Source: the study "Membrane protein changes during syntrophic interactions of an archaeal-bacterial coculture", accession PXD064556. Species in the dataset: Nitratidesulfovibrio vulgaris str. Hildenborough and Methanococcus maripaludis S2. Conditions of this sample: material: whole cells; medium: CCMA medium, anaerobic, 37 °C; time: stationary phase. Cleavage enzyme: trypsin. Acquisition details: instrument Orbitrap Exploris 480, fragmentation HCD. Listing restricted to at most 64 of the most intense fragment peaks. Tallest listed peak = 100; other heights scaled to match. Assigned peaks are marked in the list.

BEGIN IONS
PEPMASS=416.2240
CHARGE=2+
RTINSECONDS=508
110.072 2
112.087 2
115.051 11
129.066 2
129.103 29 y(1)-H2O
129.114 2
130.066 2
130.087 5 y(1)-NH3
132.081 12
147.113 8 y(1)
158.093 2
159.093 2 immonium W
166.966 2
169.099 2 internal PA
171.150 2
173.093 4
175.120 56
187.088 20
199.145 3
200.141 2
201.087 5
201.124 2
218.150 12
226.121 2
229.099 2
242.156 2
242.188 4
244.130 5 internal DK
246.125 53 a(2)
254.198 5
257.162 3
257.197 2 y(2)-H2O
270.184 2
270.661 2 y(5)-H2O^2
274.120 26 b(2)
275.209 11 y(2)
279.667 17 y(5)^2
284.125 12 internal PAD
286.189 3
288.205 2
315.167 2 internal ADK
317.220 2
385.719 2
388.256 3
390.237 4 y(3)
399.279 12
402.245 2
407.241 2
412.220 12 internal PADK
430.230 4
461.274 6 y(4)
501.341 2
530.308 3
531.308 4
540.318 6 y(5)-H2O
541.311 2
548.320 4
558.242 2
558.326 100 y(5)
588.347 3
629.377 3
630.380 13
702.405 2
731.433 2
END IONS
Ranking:
1. SWPADKK | 0.99
Modifications: none
Calculated monoisotopic mass: 830.4287 Da
Share of listed intensity explained: 57%
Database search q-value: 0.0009
Protein: Large ribosomal subunit protein uL3 (rpl3, Q6LX10)
Residues: 30-36
Organism: Methanococcus maripaludis
Measured neutral mass: 830.433 Da
Order not fixed by the main ion series: S1-W2